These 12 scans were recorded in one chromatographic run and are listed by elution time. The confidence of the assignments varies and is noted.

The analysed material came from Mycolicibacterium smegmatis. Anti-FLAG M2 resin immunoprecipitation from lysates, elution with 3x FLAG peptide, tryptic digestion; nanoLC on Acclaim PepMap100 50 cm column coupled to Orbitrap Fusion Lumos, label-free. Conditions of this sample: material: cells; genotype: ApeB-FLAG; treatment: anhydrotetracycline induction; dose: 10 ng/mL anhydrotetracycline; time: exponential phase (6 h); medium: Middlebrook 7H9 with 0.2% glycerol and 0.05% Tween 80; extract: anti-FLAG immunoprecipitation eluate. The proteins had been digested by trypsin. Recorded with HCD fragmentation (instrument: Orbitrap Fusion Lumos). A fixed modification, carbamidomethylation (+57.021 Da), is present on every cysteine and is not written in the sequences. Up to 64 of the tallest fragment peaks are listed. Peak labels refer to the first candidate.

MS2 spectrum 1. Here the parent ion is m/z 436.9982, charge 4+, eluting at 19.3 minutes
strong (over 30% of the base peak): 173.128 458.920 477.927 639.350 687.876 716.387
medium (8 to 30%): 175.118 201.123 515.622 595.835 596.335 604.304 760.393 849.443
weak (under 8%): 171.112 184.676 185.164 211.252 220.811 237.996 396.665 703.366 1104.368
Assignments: y(1) +R at 175.118 | y(7) at 849.443 | y(10)++ +GKR at 595.835 | y(11)++ +S at 639.350 | y(12)++ +P at 687.876 | y(12)+++ at 458.920 | y(13)++ +G at 716.387 | y(13)+++ at 477.927 | y(14)+++ +L at 515.622 | b(2) +TV at 201.123 | a(2) at 173.128 | int(LG) at 171.112 | y(10)++ isotope at 596.335
What it could be:
* TVLGPSGKRPAYITER, probability 0.90
Chemical formula: C77H129N23O23; Calculated monoisotopic mass: 1743.9632 Da; Precursor neutral mass: 1743.964 Da; Order taken from the database: T1-V2, G7-R9, P10-E15

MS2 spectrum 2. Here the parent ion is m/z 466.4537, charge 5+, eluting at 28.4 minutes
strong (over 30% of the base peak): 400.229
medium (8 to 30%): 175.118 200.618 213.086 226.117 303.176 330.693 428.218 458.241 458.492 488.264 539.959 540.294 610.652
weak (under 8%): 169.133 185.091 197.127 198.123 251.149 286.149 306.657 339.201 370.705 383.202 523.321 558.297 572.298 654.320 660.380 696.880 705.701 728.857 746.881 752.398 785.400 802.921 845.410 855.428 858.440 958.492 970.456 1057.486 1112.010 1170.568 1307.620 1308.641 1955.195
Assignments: y(1) +R at 175.118 | y(2) +Q at 303.176 | y(3) +P at 400.229 | y(3)++ at 200.618 | y(5)++ +PD at 306.657 | y(8) +GVS at 855.428 | y(8)++ at 428.218 | y(13)++ at 728.857 | y(14)++ +L at 785.400 | b(2) +VP at 197.127 | y(2)-NH3 at 286.149 | y(3)-NH3 at 383.202 | y(15)-NH3++ at 845.410 | a(2) at 169.133 | int(SP) at 185.091 | int(PQ-CO) at 198.123 | int(PD) at 213.086 | int(PQ) at 226.117 | int(IH) at 251.149 | int(PQL) at 339.201 | int(PQLAI) at 523.321 | int(PQLAIH) at 660.380
What it could be:
* VPQLAIHLSDDRKGVSPDPQR, probability 0.90
Chemical formula: C100H166N32O32; Calculated monoisotopic mass: 2327.2346 Da; Precursor neutral mass: 2327.232 Da; Order taken from the database: V1-P2, Q3-H7, S9-K13, G14-S16, P17-D18

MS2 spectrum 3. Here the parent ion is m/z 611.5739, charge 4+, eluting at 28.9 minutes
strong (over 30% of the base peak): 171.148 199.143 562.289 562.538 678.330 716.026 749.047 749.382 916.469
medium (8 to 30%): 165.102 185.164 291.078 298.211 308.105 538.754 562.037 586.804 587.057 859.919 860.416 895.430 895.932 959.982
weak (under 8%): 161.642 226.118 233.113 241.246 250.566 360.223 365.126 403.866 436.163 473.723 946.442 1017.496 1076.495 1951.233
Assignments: y(9) at 946.442 | y(9)++ at 473.723 | y(15)++ at 859.919 | y(16)++ +A at 895.430 | y(18)+++ +DK at 678.330 | y(19)+++ +L at 716.026 | y(20)+++ +V at 749.047 | y(20)++++ at 562.037 | y(21)++++ +V at 586.804 | b(2) +VV at 199.143 | b(3) +V at 298.211 | y(3)-H2O++ at 165.102 | a(2) at 171.148 | y(20)++++ isotope at 562.289 | y(20)++++ 2nd isotope at 562.538 | y(21)++++ isotope at 587.057 | y(20)+++ isotope at 749.382 | y(15)++ isotope at 860.416 | y(16)++ isotope at 895.932
What it could be:
* VVVLDKAEFPRDKPCGDGLTAR, probability 0.90
Chemical formula: C106H175N31O33S; Calculated monoisotopic mass: 2442.2689 Da; Precursor neutral mass: 2442.266 Da; Order taken from the database: D5-K6, E8-K13, P14-R22

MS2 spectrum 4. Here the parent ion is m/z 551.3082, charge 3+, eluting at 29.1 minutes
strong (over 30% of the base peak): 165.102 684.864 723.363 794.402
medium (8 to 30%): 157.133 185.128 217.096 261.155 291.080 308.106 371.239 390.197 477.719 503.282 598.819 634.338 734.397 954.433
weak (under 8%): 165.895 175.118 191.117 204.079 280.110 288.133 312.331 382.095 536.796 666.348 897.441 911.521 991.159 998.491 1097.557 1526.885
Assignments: y(1) +R at 175.118 | y(3) +PV at 371.239 | y(11)++ at 598.819 | y(12)++ +A at 634.338 | y(13)++ +T at 684.864 | y(14)++ +V at 734.397 | b(2) +AL at 185.128 | a(2) at 157.133
What it could be:
* ALVTAGGTREPLDPVR, probability 0.90
Chemical formula: C71H122N22O23; Calculated monoisotopic mass: 1650.9053 Da; Precursor neutral mass: 1650.903 Da; Order taken from the database: A1-L2, G6-D13, P14-V15

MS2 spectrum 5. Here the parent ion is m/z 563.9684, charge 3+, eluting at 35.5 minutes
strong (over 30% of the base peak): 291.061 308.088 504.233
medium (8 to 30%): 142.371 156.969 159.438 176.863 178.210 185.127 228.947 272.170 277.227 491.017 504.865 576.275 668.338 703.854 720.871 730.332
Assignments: y(2) +PR at 272.170 | y(10)++ at 576.275 | y(12)++ +AL at 668.338 | y(13)++ +A at 703.854
What it could be:
* VAIAALDVNDHEAVPR, probability 0.90
Chemical formula: C73H120N22O24; Calculated monoisotopic mass: 1688.8846 Da; Precursor neutral mass: 1688.883 Da; Order taken from the database: V1-I3, A5-L6, D7-V14, P15-R16

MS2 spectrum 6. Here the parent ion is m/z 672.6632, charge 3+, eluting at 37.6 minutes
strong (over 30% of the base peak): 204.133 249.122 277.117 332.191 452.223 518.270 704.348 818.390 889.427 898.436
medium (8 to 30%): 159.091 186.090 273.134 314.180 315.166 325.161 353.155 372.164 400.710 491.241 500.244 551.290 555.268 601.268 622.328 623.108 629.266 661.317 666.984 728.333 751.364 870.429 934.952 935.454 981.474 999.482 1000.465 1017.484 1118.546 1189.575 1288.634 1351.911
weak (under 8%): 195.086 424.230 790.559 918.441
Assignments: y(2) +GK at 204.133 | y(3) +Q at 332.191 | y(4) +W at 518.270 | y(5) +W at 704.348 | y(6) +N at 818.390 | y(7) +A at 889.427 | y(8) +Q at 1017.484 | y(10) +AT at 1189.575 | y(11) +V at 1288.634 | y(16)++ at 870.429 | y(17)++ +E at 934.952 | b(2) +FE at 277.117 | b(6) at 629.266 | b(7) +V at 728.333 | b(9) +VA at 898.436 | b(10) +T at 999.482 | b(10)++ at 500.244 | y(3)-H2O at 314.180 | y(3)-NH3 at 315.166 | y(8)-NH3 at 1000.465 | b(10)-H2O at 981.474 | b(10)-H2O++ at 491.241 | b(11)-H2O++ at 555.268 | a(2) at 249.122 | a(6) at 601.268 | precursor-NH3+++ at 666.984 | int(GH) at 195.086 | int(GTGH) at 353.155 | int(ANW) at 372.164 | imm(W) at 159.091 | y(17)++ isotope at 935.454
What it could be:
* FEGTGHVVATQANWWQGK, probability 0.99
Chemical formula: C92H130N26O26; Calculated monoisotopic mass: 2014.9650 Da; Precursor neutral mass: 2014.968 Da; Order taken from the database: G3-H6, G17-K18

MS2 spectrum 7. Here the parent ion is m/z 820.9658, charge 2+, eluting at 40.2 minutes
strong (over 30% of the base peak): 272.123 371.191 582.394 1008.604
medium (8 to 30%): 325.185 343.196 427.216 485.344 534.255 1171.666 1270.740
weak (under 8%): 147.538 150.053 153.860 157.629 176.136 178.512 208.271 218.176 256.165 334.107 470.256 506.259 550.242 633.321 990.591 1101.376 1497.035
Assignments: y(4) at 485.344 | y(5) +P at 582.394 | y(9) at 1008.604 | y(10) +Y at 1171.666 | y(11) +V at 1270.740 | b(3) +VDG at 272.123 | b(4) +V at 371.191 | b(5) +V at 470.256 | b(6) +Y at 633.321 | y(9)-H2O at 990.591 | a(4) at 343.196 | int(GVV) at 256.165 | int(PLTD) at 427.216
What it could be:
* VDGVVYPLTDPPKLK, probability 0.90
Chemical formula: C77H125N17O22; Calculated monoisotopic mass: 1639.9185 Da; Precursor neutral mass: 1639.917 Da; Order taken from the database: V1-G3, P7-D10, P12-K15

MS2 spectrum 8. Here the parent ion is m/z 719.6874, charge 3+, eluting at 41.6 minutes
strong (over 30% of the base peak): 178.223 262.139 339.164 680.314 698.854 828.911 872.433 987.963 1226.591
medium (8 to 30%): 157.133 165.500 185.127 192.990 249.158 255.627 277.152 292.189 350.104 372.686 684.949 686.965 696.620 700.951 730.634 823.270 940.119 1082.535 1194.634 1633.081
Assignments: y(11) at 1226.591 | y(13)++ +GL at 698.854 | y(15)++ +PY at 828.911 | y(16)++ +S at 872.433 | b(2) +LA at 185.127 | a(2) at 157.133
What it could be:
* LANDSPYGLSASVFSKDTER, probability 0.90
Chemical formula: C93H145N25O34; Calculated monoisotopic mass: 2156.0386 Da; Precursor neutral mass: 2156.040 Da; Order taken from the database: L1-A2, N3-D4, P6-Y7, G8-L9, S10-R20

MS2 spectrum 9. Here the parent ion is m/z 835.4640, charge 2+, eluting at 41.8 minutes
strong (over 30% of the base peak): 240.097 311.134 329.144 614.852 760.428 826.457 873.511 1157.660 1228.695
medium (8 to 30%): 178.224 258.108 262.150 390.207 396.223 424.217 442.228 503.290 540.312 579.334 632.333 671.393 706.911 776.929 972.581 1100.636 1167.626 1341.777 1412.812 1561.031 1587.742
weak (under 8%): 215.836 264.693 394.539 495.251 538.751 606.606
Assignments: y(2) +SR at 262.150 | y(3) +Q at 390.207 | y(4) +I at 503.290 | y(5) +E at 632.333 | y(6) +K at 760.428 | y(7) +L at 873.511 | y(8) +V at 972.581 | y(9) +Q at 1100.636 | y(10) +G at 1157.660 | y(10)++ at 579.334 | y(11) +A at 1228.695 | y(11)++ at 614.852 | y(12) +I at 1341.777 | y(12)++ at 671.393 | y(13) +A at 1412.812 | y(13)++ at 706.911 | b(2) +EQ at 258.108 | b(3) +A at 329.144 | b(4) +I at 442.228 | b(11) at 1167.626 | b(2)-H2O at 240.097 | b(3)-H2O at 311.134 | b(4)-H2O at 424.217 | b(5)-H2O at 495.251 | precursor-H2O++ at 826.457
What it could be:
* EQAIAGQVLKEIQSR, probability 0.99
Chemical formula: C71H124N22O24; Calculated monoisotopic mass: 1668.9159 Da; Precursor neutral mass: 1668.913 Da; Order taken from the database: E1-Q2, S14-R15

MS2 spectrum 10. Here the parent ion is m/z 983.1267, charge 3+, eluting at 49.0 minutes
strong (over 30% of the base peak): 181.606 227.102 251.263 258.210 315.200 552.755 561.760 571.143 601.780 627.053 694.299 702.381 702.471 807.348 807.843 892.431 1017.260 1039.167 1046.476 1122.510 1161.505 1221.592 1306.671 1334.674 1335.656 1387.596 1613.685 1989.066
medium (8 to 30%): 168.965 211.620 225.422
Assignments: y(3) +PAK at 315.200 | y(8) at 702.381 | y(12) at 1046.476 | y(13) +D at 1161.505 | y(15) +PE at 1387.596 | y(15)++ at 694.299 | y(17) +PE at 1613.685 | y(17)++ at 807.348 | b(8) at 892.431 | b(10) +TE at 1122.510 | b(10)++ at 561.760 | b(11) +V at 1221.592 | b(12) +L at 1334.674 | b(10)-H2O++ at 552.755 | a(12) at 1306.671 | int(PE) at 227.102 | y(17)++ isotope at 807.843
What it could be:
* DGRFGPYVTEVLPEPEDGGDDGTAGTPAK, probability 0.90
Chemical formula: C127H191N33O48; Calculated monoisotopic mass: 2946.3519 Da; Precursor neutral mass: 2946.358 Da; Order taken from the database: D1-V8, T9-E10, P13-E14, P15-E16, G18-D21, G22-T26, P27-K29

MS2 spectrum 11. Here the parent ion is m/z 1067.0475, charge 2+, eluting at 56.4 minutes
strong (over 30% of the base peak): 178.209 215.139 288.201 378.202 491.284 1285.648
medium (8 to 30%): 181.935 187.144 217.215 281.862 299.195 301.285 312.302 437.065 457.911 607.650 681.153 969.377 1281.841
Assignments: y(2) +IR at 288.201 | y(11) at 1285.648 | b(2) +TI at 215.139 | b(3) +Y at 378.202 | b(4) +I at 491.284 | a(2) at 187.144
What it could be:
* TIYILDEPTTGLHFEDIR, probability 0.90
Chemical formula: C97H149N23O31; Calculated monoisotopic mass: 2132.0790 Da; Precursor neutral mass: 2132.080 Da; Order taken from the database: T1-I2, L5-E7, P8-D16, I17-R18

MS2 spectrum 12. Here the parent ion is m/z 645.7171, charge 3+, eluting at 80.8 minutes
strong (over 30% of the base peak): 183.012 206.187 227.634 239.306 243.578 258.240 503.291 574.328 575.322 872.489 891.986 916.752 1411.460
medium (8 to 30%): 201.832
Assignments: y(5) at 503.291 | y(6) +A at 574.328 | y(10) at 872.489
What it could be:
* IGVPSALALGALGGALAAVASR, probability 0.60
Precursor neutral mass: 1934.129 Da